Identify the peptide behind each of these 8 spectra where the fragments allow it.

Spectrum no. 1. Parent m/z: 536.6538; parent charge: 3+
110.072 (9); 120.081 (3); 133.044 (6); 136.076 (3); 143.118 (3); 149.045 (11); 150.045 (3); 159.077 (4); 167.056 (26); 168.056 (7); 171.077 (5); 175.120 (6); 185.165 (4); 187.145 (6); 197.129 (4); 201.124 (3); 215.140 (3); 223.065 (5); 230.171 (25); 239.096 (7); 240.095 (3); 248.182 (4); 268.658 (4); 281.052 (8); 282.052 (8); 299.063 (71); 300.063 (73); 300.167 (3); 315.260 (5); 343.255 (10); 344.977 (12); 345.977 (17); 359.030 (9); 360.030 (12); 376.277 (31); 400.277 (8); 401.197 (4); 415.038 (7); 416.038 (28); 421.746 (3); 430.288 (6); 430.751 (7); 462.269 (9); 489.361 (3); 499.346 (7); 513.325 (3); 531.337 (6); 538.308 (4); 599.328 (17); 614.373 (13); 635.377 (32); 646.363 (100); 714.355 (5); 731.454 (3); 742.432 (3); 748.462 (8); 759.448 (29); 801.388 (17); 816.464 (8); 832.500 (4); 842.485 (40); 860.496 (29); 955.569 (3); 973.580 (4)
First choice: [+229.1629]-ISTN[+0.9840]ITLVC[+57.0215]K[+229.1629]
Estimated probability: 99%
Intensity explained: 42%
Species: Mus musculus
Ion assignments: 646.363 b4, 842.485 b6-H2O, 635.377 y3, 376.277 y1, 759.448 b5, 860.496 b6, 230.171 intact tag, 343.255 b1, 748.462 y4, 430.288 b2, 531.337 b3, 133.044 immonium C(cam), 315.260 a1, 973.580 b7, 268.658 y2(2+), 832.500 a6, 513.325 b3-H2O, 731.454 a5, 955.569 b7-H2O

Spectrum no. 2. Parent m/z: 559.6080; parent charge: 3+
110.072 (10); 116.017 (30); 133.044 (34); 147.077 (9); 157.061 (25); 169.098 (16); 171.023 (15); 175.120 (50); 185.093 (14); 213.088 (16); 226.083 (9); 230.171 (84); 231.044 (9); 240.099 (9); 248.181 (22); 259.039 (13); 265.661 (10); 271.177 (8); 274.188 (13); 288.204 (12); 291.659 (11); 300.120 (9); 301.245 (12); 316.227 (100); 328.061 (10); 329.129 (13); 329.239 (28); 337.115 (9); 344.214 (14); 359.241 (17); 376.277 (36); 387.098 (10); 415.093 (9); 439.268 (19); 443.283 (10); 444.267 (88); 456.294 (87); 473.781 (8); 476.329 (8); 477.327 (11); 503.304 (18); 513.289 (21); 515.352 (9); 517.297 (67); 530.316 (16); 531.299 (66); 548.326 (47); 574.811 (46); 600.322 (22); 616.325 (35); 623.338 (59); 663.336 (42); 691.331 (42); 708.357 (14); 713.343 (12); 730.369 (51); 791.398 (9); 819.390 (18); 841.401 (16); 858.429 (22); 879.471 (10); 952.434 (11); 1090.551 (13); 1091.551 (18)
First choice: [+229.1629]-VN[+0.9840]SC[+57.0215]QQNC[+57.0215]PAIR
Estimated probability: 98%
Intensity explained: 50%
Species: Mus musculus
Ion assignments: 444.267 b2, 456.294 y4, 230.171 intact tag, 531.299 b3, 730.369 y6, 175.120 y1, 663.336 a4, 691.331 b4, 616.325 y5, 133.044 immonium C(cam), 329.239 b1, 858.429 y7, 513.289 b3-H2O, 439.268 y4-NH3, 819.390 b5, 503.304 a3, 359.241 y3, 841.401 y7-NH3, 329.129 int C[+57.0215]PA, 713.343 y6-NH3, 301.245 a1, 288.204 y2, 791.398 a5, 271.177 y2-NH3

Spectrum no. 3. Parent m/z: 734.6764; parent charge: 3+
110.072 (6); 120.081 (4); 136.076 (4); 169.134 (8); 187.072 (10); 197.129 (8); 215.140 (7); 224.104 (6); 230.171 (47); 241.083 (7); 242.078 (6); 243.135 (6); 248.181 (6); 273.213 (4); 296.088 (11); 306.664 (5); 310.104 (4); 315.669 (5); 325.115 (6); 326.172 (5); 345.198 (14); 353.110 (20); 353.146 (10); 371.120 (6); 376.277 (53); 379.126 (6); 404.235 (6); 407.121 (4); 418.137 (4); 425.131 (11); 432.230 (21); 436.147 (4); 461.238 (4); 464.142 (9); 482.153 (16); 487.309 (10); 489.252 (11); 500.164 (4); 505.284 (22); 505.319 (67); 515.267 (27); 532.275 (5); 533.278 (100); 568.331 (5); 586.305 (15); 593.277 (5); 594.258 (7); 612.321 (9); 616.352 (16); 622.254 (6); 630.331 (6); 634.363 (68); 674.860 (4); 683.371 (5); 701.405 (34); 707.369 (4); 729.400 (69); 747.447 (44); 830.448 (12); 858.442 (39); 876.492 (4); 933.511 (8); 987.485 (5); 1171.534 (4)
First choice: [+229.1629]-DSTPVEES[+79.9663]N[+0.9840]GELEEK[+229.1629]
Estimated probability: 99%
Intensity explained: 75%
Species: Mus musculus
Ion assignments: 533.278 b3, 729.400 b5, 634.363 y3, 505.319 y2, 376.277 y1, 230.171 intact tag, 747.447 y4, 858.442 b6, 701.405 a5, 515.267 b3-H2O, 505.284 a3, 432.230 b2, 616.352 y3-H2O, 345.198 b1, 830.448 a6, 187.072 int GE, 487.309 y2-H2O, 612.321 b4-H2O, 197.129 int PV, 933.511 y6, 169.134 int PV-CO, 215.140 int EL-CO, 404.235 a2, 630.331 b4, 243.135 int EL, 987.485 b7, 326.172 int PVE, 876.492 y5, 1171.534 b9-H3PO4

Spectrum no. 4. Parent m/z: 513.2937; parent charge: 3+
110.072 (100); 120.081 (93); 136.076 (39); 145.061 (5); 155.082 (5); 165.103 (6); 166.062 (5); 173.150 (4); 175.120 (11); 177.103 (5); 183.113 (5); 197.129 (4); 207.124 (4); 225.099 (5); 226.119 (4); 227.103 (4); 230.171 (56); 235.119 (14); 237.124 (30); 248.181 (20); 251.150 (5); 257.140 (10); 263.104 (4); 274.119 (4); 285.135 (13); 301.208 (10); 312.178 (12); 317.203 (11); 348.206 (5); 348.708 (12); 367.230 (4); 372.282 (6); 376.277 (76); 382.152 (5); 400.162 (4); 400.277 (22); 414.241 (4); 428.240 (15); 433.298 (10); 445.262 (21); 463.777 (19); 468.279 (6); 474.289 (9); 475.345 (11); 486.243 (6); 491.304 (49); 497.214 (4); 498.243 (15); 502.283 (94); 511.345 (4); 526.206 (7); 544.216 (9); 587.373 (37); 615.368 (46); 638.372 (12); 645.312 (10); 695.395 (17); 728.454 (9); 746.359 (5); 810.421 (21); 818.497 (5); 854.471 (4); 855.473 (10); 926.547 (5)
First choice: [+229.1629]-SQGILN[+0.9840]GFN[+0.9840]K[+229.1629]
Estimated probability: 99%
Intensity explained: 53%
Species: Mus musculus
Ion assignments: 502.283 b3, 120.081 immonium F, 376.277 y1, 230.171 intact tag, 491.304 y2, 615.368 b4, 587.373 a4, 810.421 y5, 445.262 b2, 695.395 y4, 428.240 b2-NH3, 638.372 y3, 317.203 b1, 474.289 a3, 728.454 b5, 263.104 int FN[+0.9840]

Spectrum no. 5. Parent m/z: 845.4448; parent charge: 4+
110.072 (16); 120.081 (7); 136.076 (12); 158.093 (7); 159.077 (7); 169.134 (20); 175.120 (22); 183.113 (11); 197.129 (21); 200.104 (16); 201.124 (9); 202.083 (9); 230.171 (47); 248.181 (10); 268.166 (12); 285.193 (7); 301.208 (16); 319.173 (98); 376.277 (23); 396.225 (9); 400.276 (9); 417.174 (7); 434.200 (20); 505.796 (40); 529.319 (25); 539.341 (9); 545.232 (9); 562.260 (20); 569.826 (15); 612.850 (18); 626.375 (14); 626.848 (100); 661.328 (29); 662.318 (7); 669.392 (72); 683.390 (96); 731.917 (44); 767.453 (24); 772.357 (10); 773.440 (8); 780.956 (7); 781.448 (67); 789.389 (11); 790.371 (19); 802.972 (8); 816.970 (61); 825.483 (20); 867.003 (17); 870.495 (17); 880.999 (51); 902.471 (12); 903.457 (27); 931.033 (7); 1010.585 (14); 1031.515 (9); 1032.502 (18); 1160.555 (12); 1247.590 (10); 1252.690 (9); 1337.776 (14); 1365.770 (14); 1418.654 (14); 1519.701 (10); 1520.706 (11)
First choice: [+229.1629]-AVEIRPDQNLPVAQVTGNSQELQ[+0.9840]VQN[+0.9840]GSR
Estimated probability: 55%
Other candidates: [+229.1629]-AVEIRPDQNLPVAQVTGNSQ[+0.9840]ELQVQN[+0.9840]GSR (prob. 35%)
Species: Mus musculus
Ion assignments (best match): 626.848 b9(2+), 319.173 y3, 683.390 b10(2+), 781.448 b12(2+), 816.970 b13(2+), 880.999 b14(2+), 230.171 intact tag, 731.917 b11(2+), 505.796 b7(2+), 661.328 y6, 903.457 y8, 529.319 b3, 175.120 y1, 197.129 int PV, 562.260 y5, 434.200 y4, 169.134 int PV-CO, 790.371 y7, 1032.502 y9, 200.104 int AQ, 301.208 b1, 569.826 b8(2+), 1337.776 a10, 1010.585 b7, 1365.770 b10, 1418.654 y13, 268.166 int PVA, 1160.555 y10, 1520.706 y14 13C, 183.113 int VT-H2O, 1247.590 y11, 1519.701 y14, 772.357 y7-H2O, 396.225 int PVAQ, 400.276 b2, 1252.690 b9, 201.124 int VT, 545.232 y5-NH3, 202.083 int NS, 158.093 y1-NH3, 417.174 y4-NH3, 159.077 int TG

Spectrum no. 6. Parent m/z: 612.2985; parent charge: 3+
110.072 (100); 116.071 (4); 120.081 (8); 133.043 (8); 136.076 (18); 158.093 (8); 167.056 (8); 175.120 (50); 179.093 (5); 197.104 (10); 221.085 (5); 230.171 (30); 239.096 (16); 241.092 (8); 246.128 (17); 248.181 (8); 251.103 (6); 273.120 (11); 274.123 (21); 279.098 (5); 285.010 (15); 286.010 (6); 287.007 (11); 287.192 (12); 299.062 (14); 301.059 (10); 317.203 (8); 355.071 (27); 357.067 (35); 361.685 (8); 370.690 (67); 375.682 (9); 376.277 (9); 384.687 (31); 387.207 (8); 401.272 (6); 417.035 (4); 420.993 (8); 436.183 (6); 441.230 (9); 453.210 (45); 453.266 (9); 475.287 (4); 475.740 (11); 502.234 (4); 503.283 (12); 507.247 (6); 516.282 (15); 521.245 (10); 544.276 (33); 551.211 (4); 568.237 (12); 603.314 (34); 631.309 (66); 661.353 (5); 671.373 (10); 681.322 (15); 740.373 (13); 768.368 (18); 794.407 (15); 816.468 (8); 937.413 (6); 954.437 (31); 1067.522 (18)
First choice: [+229.1629]-GPC[+57.0215]SHLC[+57.0215]LIN[+0.9840]YN[+0.9840]R
Estimated probability: 99%
Intensity explained: 65%
Species: Mus musculus
Ion assignments: 110.072 immonium H, 631.309 b4, 175.120 y1, 453.210 y3, 603.314 a4, 544.276 b3, 954.437 y7, 384.687 b5(2+), 230.171 intact tag, 274.123 int LC[+57.0215], 1067.522 y8, 768.368 b5, 136.076 immonium Y, 246.128 int LC[+57.0215]-CO, 681.322 y5, 794.407 y6, 516.282 a3, 740.373 a5, 287.192 b1, 568.237 y4, 273.120 y2-NH3, 521.245 b7(2+), 375.682 b5-H2O(2+), 441.230 b6(2+), 387.207 int LC[+57.0215]L, 133.043 immonium C(cam), 158.093 y1-NH3, 436.183 y3-NH3, 251.103 int N[+0.9840]Y-CO, 937.413 y7-NH3, 279.098 int N[+0.9840]Y, 502.234 int C[+57.0215]LIN[+0.9840], 551.211 y4-NH3

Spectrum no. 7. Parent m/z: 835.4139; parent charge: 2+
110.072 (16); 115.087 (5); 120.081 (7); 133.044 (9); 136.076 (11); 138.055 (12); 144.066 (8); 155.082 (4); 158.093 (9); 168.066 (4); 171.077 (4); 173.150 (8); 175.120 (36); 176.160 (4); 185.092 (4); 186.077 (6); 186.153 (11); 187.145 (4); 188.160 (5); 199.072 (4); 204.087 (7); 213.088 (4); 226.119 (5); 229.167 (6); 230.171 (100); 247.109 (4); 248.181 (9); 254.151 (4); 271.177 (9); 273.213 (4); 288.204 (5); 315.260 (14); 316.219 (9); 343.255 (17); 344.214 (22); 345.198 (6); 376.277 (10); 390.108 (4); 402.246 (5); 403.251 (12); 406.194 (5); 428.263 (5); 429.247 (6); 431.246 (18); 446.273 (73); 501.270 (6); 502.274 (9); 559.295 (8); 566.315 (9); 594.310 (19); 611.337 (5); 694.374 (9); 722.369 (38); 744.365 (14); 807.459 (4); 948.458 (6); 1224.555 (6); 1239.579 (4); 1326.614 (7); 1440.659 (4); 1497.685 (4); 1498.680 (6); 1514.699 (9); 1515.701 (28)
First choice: [+229.1629]-NSYQLC[+57.0215]NN[+0.9840]GTLR
Estimated probability: 99%
Intensity explained: 59%
Species: Mus musculus
Ion assignments: 230.171 intact tag, 446.273 y4, 722.369 b4, 175.120 y1, 344.214 b1, 594.310 b3, 431.246 b2, 403.251 a2, 136.076 immonium Y, 133.044 immonium C(cam), 158.093 y1-NH3, 694.374 a4, 566.315 a3, 316.219 a1, 271.177 y2-NH3, 1326.614 y11, 948.458 y8, 1224.555 b8, 429.247 y4-NH3, 428.263 y4-H2O, 288.204 y2, 1239.579 y10, 390.108 int C[+57.0215]NN[+0.9840]

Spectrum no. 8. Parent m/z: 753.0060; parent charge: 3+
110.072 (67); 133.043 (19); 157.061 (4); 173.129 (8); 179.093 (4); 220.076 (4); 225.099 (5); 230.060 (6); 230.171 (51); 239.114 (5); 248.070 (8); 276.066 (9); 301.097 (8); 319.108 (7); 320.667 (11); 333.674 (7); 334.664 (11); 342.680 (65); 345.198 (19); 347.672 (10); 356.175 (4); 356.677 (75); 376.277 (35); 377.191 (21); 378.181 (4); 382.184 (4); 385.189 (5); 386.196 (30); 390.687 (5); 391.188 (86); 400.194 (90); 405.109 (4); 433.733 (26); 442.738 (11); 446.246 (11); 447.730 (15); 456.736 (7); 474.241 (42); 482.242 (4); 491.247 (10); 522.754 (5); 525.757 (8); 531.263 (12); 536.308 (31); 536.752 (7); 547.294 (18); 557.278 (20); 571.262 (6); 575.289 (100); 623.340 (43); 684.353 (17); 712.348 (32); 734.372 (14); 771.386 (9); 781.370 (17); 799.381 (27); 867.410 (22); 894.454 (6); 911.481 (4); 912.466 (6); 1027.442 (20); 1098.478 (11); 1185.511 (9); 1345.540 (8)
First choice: [+229.1629]-N[+0.9840]ETHSIC[+57.0215]SAC[+57.0215]DESC[+57.0215]K[+229.1629]
Estimated probability: 99%
Intensity explained: 79%
Species: Mus musculus
Ion assignments: 575.289 b3, 400.194 b5(2+), 391.188 b5-H2O(2+), 356.677 b4(2+), 110.072 immonium H, 230.171 intact tag, 623.340 y3, 474.241 b2, 376.277 y1, 712.348 b4, 536.308 y2, 799.381 b5, 867.410 y5, 557.278 b3-H2O, 1027.442 y6, 133.043 immonium C(cam), 345.198 b1, 547.294 a3, 781.370 b5-H2O, 684.353 a4, 447.730 b6-H2O(2+), 734.372 y4-H2O, 446.246 a2, 1098.478 y7, 347.672 b4-H2O(2+), 1185.511 y8, 276.066 int C[+57.0215]D, 771.386 a5, 301.097 int C[+57.0215]SA-H2O, 248.070 int C[+57.0215]S, 1345.540 y9, 456.736 b6(2+), 319.108 int C[+57.0215]SA, 536.752 b7(2+), 571.262 b8-H2O(2+), 894.454 b6-H2O, 230.060 int C[+57.0215]S-H2O, 912.466 b6, 225.099 int HS, 239.114 int TH, 220.076 int C[+57.0215]S-CO, 405.109 int C[+57.0215]DE

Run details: The sample was sourced from Mus musculus.